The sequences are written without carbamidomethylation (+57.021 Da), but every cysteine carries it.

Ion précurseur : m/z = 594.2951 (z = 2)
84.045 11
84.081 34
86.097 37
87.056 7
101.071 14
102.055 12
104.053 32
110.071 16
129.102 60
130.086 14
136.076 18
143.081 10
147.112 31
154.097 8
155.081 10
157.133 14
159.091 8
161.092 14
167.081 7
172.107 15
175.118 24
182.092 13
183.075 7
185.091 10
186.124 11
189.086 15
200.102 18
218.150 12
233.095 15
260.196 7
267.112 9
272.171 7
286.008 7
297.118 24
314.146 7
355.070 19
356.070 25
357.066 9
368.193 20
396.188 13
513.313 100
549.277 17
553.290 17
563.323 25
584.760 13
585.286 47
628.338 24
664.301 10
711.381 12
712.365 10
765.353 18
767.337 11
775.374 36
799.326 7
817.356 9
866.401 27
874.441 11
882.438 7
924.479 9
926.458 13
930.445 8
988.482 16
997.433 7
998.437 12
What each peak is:
- 175.118: y1 +R
- 513.313: y4 +PQL
- 628.338: y5 +D
- 775.374: y6 +M[Oxidation]
- 874.441: y7 +V
- 988.482: y8 +N
- 200.102: b2 +QA
- 314.146: b3 +N
- 711.381: y6-CH4SO
- 182.092: b2-H2O
- 183.075: b2-NH3
- 297.118: b3-NH3
- 396.188: b4-NH3
- 101.071: a1
- 172.107: a2
- 585.286: precursor-H2O++
- 84.045: immonium Q-NH3
- 86.097: immonium L/I
- 87.056: immonium N
- 104.053: immonium M
Top candidate: QANVM[Oxidation]DPQLR
Match probability: 99%
Theoretical neutral mass: 1186.5765 Da
Mass error: -0.7 ppm
Bonds covered: 6 of 9
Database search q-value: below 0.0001
From protein: Fatty acid synthase (100121447, A0A7M7GC03)
Location: 97-106
Protein's organism: Nasonia vitripennis
Order not shown by the fragments: Q1-A2, P7-L9

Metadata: The sample was obtained from Nasonia vitripennis. Proteolysis: trypsin. Run on Q Exactive HF.